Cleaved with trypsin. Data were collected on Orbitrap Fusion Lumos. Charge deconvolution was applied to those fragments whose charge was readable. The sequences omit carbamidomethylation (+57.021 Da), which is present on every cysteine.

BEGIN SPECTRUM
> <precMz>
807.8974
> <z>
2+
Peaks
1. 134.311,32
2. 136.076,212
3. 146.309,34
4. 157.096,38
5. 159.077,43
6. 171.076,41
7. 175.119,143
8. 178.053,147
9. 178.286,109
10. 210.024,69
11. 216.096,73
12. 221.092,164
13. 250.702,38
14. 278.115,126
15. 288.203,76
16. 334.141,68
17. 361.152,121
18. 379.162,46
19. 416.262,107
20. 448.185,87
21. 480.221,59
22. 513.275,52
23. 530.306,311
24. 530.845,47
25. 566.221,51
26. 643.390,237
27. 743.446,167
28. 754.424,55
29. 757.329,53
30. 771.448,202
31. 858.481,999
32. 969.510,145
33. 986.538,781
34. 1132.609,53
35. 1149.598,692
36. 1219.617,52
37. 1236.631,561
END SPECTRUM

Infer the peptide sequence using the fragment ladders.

Precursor m/z 807.8974, charge 2+, neutral mass 1613.780 Da.

y series, reading in from the C-terminus, initial value water plus a proton (19.018):
y1 175.119: +156.101 = R
y2 288.203: +113.084 = L/I
y3 416.262: +128.059 = Q
y4 530.306: +114.044 = N
y5 643.390: +113.084 = L/I
y6 771.448: +128.058 = Q
y7 858.481: +87.033 = S
y8 986.538: +128.057 = Q
y9 1149.598: +163.060 = Y
y10 1236.631: +87.033 = S
Spacing between the final y ion and MH+: 378.16 = unidentified residues

b series, read from the N-terminus, starting from a proton (1.007):
b2 221.092: +220.085 = a gap (could be G + Y, in either order)
b3 278.115: +57.023 = G
b4 379.162: +101.047 = T

Partial sequence: (220.085 Da)GTSYQSQLNQLR. L = Leu or Ile.

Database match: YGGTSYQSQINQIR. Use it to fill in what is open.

220.085 Da is YG, whose residues add up to 220.085.
Its calculated mass is 1613.780 Da, and the precursor gives 1613.780.

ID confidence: high
Fragment annotation:
- 175.119: y1
- 288.203: y2
- 416.262: y3
- 530.306: y4
- 643.390: y5
- 771.448: y6
- 858.481: y7
- 986.538: y8
- 1149.598: y9
- 1236.631: y10
- 221.092: b2
- 278.115: b3
- 379.162: b4
- 513.275: y4-NH3
- 754.424: y6-NH3
- 969.510: y8-NH3
- 1219.617: y10-NH3
- 361.152: b4-H2O
- 448.185: b5-H2O
- 159.077: int(GT)
- 216.096: int(QS)
- 136.076: imm. Y